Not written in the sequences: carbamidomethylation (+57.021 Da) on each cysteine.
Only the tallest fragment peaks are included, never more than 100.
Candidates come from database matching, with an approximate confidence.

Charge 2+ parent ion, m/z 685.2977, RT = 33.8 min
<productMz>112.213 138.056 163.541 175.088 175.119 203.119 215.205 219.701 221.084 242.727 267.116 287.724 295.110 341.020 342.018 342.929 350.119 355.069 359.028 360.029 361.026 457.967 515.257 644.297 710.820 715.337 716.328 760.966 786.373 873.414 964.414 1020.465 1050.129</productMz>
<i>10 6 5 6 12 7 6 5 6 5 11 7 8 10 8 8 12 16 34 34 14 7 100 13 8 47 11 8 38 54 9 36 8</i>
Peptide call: MAM[Oxidation]FSAAEPNER [75%] or M[Oxidation]AMFSAAEPNER [25%]
Peak identities (best match): 175.088 (a2+); 175.119 (y1+); 267.116 (internal M[Oxidation]F-CO); 295.110 (internal M[Oxidation]F); 350.119 (b3+); 515.257 (y4+); 644.297 (y5+); 715.337 (y6+); 786.373 (y7+); 873.414 (y8+); 1020.465 (y9+)

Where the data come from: Species sampled: Homo sapiens. Fragmentation used: HCD.